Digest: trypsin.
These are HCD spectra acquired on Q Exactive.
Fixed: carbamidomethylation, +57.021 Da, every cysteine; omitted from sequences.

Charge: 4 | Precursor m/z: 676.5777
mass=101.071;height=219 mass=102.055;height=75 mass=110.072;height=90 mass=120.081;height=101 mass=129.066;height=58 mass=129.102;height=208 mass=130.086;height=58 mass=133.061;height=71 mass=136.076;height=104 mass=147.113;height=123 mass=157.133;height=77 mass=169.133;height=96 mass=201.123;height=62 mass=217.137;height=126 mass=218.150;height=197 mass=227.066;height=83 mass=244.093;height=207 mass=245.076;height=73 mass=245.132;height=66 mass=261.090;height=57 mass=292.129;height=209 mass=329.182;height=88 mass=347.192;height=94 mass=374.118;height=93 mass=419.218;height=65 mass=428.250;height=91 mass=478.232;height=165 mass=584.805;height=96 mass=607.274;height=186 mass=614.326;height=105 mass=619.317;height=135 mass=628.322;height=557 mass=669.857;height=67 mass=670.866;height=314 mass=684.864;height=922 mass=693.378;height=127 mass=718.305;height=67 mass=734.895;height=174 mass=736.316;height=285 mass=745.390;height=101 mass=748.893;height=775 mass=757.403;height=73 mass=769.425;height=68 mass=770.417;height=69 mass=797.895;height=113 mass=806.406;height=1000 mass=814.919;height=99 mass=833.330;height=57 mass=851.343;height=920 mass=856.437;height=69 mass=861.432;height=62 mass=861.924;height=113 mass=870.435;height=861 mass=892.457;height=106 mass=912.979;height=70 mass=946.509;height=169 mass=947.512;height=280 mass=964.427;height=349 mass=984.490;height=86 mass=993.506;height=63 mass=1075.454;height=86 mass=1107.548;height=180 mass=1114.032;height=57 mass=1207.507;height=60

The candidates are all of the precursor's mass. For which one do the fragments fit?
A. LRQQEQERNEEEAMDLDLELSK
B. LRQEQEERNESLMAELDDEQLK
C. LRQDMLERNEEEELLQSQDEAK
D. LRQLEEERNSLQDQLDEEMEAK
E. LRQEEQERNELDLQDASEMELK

D.

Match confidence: 0.99
Peak identities:
* 101.071 = imm Q
* 102.055 = imm E
* 129.102 = y1-H2O
* 130.086 = y1-NH3
* 147.113 = y1
* 201.123 = y2-NH3
* 218.150 = y2
* 227.066 = int DE-H2O
* 244.093 = int QD
* 245.076 = int DE
* 261.090 = int EM
* 329.182 = y3-H2O
* 347.192 = y3
* 374.118 = int DEE
* 419.218 = b10+++
* 478.232 = y4
* 584.805 = b9++
* 607.274 = y5
* 619.317 = b10-H2O++
* 628.322 = b10++
* 684.864 = b11++
* 718.305 = y6-H2O
* 736.316 = y6
* 748.893 = b12++
* 769.425 = b6
* 797.895 = b13-NH3++
* 806.406 = b13++
* 833.330 = y7-H2O
* 851.343 = y7
* 861.432 = b14-H2O++
* 861.924 = b14-NH3++
* 870.435 = b14++
* 964.427 = y8
* 984.490 = b16++
* 1075.454 = y9-NH3
* 1207.507 = y10